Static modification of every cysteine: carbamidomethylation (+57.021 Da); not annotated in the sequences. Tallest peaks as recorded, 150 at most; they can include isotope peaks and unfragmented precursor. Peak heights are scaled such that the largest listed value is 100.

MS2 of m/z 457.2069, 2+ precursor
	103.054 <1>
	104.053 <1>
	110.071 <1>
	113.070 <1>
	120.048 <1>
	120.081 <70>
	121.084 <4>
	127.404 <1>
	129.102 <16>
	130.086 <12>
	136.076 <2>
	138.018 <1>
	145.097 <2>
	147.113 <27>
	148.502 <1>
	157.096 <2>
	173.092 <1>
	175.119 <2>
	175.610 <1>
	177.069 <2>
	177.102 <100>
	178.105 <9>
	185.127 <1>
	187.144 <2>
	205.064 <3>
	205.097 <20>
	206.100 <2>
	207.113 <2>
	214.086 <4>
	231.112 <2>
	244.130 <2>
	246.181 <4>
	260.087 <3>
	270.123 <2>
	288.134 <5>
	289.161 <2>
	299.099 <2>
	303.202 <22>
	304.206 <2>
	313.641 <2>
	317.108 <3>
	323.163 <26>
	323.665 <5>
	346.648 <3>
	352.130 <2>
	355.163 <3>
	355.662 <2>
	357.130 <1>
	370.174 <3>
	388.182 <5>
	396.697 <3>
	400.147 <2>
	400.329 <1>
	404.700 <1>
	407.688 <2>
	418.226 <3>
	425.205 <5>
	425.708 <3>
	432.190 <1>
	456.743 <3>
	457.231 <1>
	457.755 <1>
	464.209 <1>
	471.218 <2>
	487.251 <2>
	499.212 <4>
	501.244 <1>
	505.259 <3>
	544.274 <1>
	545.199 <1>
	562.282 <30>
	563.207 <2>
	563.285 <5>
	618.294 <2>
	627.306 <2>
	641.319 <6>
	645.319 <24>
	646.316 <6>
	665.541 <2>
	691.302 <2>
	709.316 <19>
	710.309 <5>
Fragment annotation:
m/z 147.11: y1
m/z 246.18: y2
m/z 303.20: y3
m/z 418.23: y4
m/z 505.26: y5
m/z 562.28: y6
m/z 709.32: y7
m/z 355.16: y7^2
m/z 205.10: b2
m/z 352.13: b3
m/z 129.10: y1-H2O
m/z 130.09: y1-NH3
m/z 487.25: y5-H2O
m/z 244.13: y5-H2O^2
m/z 544.27: y6-H2O
m/z 645.32: y7-CH4SO
m/z 691.30: y7-H2O
m/z 323.16: y7-CH4SO^2
m/z 346.65: y7-NH3^2
m/z 288.13: b3-CH4SO
m/z 432.19: b5-CH4SO
m/z 177.10: a2
m/z 425.21: precursor-CH4SO^2
m/z 157.10: internal GV
m/z 177.07: internal M[Oxidation]G-CO
m/z 205.06: internal M[Oxidation]G
m/z 260.09: internal GSD
m/z 317.11: internal GSDG
m/z 104.05: immonium M
m/z 120.08: immonium F
m/z 121.08: immonium F M+1
m/z 178.11: a2 M+1
m/z 206.10: b2 M+1
m/z 304.21: y3 M+1
m/z 323.67: y7-CH4SO^2 M+1
m/z 355.66: y7^2 M+1
m/z 425.71: precursor-CH4SO^2 M+1
m/z 563.29: y6 M+1
Proposed sequence: GFM[Oxidation]GSDGVK
Estimated confidence: very high, 99%
Alternative assignments: n/a
Modified residues: oxidation on M3
Formula: C38H60N10O14S
Calculated monoisotopic mass: 912.4011 Da
Error: -2.0 ppm
Share of listed intensity explained: 82%
Bonds covered: 7 of 8
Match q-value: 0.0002
Measured neutral mass: 912.399 Da
Residues the ladder does not order: G1-F2

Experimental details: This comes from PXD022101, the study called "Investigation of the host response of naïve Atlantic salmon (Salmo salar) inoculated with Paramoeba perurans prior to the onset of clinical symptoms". Organism(s): Salmo salar. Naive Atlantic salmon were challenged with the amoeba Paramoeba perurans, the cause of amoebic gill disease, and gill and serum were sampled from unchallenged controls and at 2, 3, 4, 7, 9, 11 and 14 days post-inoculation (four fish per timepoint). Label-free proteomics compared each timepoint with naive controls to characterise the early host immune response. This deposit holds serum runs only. Digestion protease: trypsin. MS/MS on Q Exactive, fragmentation by HCD.